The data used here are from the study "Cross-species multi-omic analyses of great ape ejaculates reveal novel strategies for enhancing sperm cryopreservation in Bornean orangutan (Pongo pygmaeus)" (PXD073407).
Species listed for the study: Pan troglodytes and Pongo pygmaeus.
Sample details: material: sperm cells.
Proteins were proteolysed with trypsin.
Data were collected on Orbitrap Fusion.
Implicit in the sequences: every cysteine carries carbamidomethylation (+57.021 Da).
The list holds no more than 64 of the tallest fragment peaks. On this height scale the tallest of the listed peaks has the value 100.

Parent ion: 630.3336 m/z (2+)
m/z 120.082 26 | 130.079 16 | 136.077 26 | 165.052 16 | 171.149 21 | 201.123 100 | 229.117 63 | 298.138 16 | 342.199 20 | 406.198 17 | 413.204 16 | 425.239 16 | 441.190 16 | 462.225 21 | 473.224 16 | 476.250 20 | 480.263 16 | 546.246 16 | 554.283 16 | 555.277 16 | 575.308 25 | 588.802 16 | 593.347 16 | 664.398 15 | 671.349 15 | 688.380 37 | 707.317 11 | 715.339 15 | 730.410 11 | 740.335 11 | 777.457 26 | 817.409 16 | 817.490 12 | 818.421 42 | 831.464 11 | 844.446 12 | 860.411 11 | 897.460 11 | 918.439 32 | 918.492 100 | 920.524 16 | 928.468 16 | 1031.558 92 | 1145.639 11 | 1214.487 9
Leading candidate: DILTELLEEGK [99%]
PTMs: none; Backbone bonds with an ion: 5 of 10; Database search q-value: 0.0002; Order not fixed by the main ion series: D1-I2, T4-E5, E8-K11
Assigned peaks:
m/z 120.082 26 n/a | 130.079 16 n/a | 136.077 26 n/a | 165.052 16 n/a | 171.149 21 n/a | 201.123 100 a2 | 229.117 63 b2 | 298.138 16 n/a | 342.199 20 b3 | 406.198 17 n/a | 413.204 16 n/a | 425.239 16 b4-H2O | 441.190 16 n/a | 462.225 21 y4 | 473.224 16 n/a | 476.250 20 n/a | 480.263 16 n/a | 546.246 16 n/a | 554.283 16 b5-H2O | 555.277 16 n/a | 575.308 25 y5 | 588.802 16 n/a | 593.347 16 n/a | 664.398 15 n/a | 671.349 15 y6-NH3 | 688.380 37 y6 | 707.317 11 n/a | 715.339 15 n/a | 730.410 11 n/a | 740.335 11 n/a | 777.457 26 n/a | 817.409 16 n/a | 817.490 12 n/a | 818.421 42 n/a | 831.464 11 n/a | 844.446 12 n/a | 860.411 11 n/a | 897.460 11 n/a | 918.439 32 n/a | 918.492 100 y8 | 920.524 16 n/a | 928.468 16 n/a | 1031.558 92 y9 | 1145.639 11 n/a | 1214.487 9 n/a